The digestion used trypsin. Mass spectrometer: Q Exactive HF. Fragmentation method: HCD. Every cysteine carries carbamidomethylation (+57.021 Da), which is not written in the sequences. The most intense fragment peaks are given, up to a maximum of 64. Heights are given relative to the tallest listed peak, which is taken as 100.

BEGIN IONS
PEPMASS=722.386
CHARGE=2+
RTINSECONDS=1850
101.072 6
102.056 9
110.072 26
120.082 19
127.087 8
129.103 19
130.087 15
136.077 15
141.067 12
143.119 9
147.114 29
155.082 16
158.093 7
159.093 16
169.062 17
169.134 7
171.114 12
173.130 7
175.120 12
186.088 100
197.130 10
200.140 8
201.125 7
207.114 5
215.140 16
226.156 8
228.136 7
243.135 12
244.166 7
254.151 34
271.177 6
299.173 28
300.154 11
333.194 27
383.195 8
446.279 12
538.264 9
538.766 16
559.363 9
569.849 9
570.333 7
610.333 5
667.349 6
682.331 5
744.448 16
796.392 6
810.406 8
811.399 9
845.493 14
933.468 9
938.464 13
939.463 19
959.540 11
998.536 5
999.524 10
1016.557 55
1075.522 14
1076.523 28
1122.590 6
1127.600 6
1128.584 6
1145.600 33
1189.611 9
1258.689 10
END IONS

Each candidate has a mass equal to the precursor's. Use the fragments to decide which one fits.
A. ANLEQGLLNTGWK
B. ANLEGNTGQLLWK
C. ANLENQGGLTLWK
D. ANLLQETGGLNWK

B

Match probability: 0.99
Assigned peaks: 101.072 -> imm. Q, 102.056 -> imm. E, 129.103 -> y1-H2O, 130.087 -> y1-NH3, 147.114 -> y1, 158.093 -> a2, 159.093 -> imm. W, 169.062 -> b2-NH3, 186.088 -> b2, 200.140 -> internal-NL-CO, 215.140 -> internal-LE-CO, 228.136 -> internal-NL, 243.135 -> internal-LE, 271.177 -> a3, 299.173 -> b3, 300.154 -> internal-LEG, 333.194 -> y2, 446.279 -> y3, 559.363 -> y4, 744.448 -> y6, 845.493 -> y7, 959.540 -> y8, 999.524 -> y9-NH3, 1016.557 -> y9, 1127.600 -> y10-H2O, 1128.584 -> y10-NH3, 1145.600 -> y10, 1258.689 -> y11